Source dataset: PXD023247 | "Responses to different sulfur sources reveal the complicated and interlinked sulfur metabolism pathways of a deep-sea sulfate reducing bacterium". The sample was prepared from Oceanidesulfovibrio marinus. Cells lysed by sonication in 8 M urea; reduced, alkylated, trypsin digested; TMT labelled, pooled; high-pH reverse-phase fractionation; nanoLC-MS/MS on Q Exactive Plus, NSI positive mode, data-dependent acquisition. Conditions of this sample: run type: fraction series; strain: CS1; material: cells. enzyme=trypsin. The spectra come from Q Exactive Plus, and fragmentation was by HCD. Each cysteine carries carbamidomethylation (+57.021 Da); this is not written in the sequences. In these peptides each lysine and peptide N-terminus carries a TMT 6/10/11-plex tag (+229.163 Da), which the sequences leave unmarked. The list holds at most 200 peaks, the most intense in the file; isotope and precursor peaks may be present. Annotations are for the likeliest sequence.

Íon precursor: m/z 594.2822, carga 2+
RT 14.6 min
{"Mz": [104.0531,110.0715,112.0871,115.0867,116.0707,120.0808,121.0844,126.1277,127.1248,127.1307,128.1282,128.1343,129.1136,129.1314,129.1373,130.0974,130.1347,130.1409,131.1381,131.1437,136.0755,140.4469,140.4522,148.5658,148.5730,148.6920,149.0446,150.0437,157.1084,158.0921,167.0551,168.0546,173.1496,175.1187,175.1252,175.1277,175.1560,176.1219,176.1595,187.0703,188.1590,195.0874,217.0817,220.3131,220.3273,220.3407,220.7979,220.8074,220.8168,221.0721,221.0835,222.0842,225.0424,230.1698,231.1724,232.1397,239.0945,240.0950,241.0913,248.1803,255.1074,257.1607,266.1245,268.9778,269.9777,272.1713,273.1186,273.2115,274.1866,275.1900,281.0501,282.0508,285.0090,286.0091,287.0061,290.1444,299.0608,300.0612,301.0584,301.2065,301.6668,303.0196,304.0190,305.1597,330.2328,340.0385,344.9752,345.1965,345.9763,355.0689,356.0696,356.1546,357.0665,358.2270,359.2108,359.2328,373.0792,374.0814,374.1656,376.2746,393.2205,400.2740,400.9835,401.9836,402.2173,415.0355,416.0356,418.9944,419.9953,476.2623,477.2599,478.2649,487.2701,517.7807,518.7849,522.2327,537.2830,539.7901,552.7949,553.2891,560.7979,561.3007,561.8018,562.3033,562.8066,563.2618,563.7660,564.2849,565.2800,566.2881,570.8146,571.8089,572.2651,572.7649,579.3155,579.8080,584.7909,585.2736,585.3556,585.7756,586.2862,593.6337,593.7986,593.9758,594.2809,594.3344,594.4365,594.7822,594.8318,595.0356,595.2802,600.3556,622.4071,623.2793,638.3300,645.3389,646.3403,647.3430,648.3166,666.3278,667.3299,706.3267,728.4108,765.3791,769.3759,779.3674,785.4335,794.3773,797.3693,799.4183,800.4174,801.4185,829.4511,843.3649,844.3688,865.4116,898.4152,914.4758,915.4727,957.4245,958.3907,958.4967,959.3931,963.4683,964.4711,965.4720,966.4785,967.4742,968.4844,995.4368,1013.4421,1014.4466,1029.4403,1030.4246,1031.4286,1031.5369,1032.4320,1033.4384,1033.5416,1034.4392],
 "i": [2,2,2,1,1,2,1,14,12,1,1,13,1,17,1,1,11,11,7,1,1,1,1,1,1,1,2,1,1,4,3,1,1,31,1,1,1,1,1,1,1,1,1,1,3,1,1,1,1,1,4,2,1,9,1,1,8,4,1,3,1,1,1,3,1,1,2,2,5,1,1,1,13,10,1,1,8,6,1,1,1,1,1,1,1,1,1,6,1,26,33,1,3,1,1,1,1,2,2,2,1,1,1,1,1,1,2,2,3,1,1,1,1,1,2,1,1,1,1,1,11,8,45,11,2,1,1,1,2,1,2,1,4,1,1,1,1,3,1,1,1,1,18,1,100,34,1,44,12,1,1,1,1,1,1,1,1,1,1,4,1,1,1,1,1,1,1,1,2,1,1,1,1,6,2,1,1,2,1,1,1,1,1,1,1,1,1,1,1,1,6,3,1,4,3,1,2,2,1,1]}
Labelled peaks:
175.12 y1 +R
290.14 y2 +D
522.23 y4 +MT
623.28 y5 +T
843.36 y7 +GY
345.20 b1 +D
402.22 b2 +G
565.28 b3 +Y
666.33 b4 +T
797.37 b5 +M
898.42 b6 +T
1013.44 b7 +D
157.11 y1-H2O
158.09 y1-NH3
273.12 y2-NH3
374.17 y3-NH3
648.32 b4-H2O
995.44 b7-H2O
537.28 a3
638.33 a4
769.38 a5
585.27 parent-H2O(2+)
594.28 parent(2+)
104.05 immonium M
112.09 immonium R-NH3
129.11 immonium R
136.08 immonium Y
230.17 tag ion
126.13 tag reporter
127.12 tag reporter
127.13 tag reporter
128.13 tag reporter
128.13 tag reporter
129.13 tag reporter
129.14 tag reporter
130.13 tag reporter
130.14 tag reporter
131.14 tag reporter
131.14 tag reporter
231.17 tag ion 13C
566.29 b3 13C
585.78 parent-H2O(2+) 13C
594.78 parent(2+) 13C
595.28 parent(2+) 13C2
667.33 b4 13C
844.37 y7 13C
1014.45 b7 13C
Best match: DGYTMTDR
Reliability: 99%
Could also be: none in contention
Modifications: only the fixed ones
Matched intensity: 46%
Backbone bonds with an ion: 7 of 7
Source protein: Tungsten ABC transporter substrate-binding protein (DQK91_04890, A0A6P1ZKL6)
Neutral mass: 1186.550 Da
Probable second peptide in the scan: EQLQGEVR, charge 2, m/z 594.33; its peaks: y2 274.19, b2 487.27, b3 600.36, b4 728.41, b5 785.43, y7 829.45, b6 914.48